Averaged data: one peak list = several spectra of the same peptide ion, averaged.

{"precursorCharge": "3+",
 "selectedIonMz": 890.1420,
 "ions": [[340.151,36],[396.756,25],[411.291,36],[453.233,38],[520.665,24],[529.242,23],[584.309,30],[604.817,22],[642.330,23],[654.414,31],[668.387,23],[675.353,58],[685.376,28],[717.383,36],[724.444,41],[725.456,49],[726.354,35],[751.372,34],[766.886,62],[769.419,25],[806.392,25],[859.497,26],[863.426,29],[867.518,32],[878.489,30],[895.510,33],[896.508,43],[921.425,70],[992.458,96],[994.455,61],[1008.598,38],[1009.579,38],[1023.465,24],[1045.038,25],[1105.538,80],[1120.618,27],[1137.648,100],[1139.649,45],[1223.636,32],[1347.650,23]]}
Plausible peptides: {"ILALIEAGNIEPSELIADMDTQIAK": 0.90}
Mods: none; Elemental formula: C117H198N28O40S; Theoretical neutral mass: 2667.4041 Da; Backbone bonds with an ion: 11 of 24
Annotation: 411.291 (b4+), 675.353 (y6+), 724.444 (b7+), 806.392 (y7+), 867.518 (a9+), 878.489 (b9-NH3+), 895.510 (b9+), 921.425 (y8+), 992.458 (y9+), 1008.598 (b10+), 1105.538 (y10+), 1120.618 (b11-NH3+), 1137.648 (b11+), 1347.650 (y12+)

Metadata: The material is from Zea mays. Which fragmentation method? CID.